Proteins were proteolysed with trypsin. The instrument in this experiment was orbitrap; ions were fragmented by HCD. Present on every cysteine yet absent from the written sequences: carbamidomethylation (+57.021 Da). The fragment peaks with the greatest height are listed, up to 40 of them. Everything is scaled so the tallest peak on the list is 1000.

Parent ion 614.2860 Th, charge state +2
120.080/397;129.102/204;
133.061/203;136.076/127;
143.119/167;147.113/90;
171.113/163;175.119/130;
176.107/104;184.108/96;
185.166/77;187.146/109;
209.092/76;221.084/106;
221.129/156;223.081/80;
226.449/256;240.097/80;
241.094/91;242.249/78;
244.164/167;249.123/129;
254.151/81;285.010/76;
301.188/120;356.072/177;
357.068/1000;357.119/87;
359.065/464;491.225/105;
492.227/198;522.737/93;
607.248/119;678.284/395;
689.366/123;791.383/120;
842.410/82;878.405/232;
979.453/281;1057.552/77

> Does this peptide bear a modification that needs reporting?
No, nothing to report.

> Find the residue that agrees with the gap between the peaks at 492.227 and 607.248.
The residue matching the gap of 115.021 is aspartate (D), residue mass 115.027.

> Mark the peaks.
175.119 = y1 +R | 492.227 = y4 +MAD | 607.248 = y5 +D | 678.284 = y6 +A | 791.383 = y7 +L | 878.405 = y8 +S | 979.453 = y9 +T | 249.123 = b2 +FT | 221.129 = a2 | 120.080 = immonium F

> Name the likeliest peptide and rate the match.
FTTSLADMADR
Confidence: 0.99

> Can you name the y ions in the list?
y1, y4, y5, y6, y7, y8 and y9.

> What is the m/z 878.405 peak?
The signal at m/z 878.405 corresponds to y8, namely the last 8 residues (SLADMADR), charge 1+.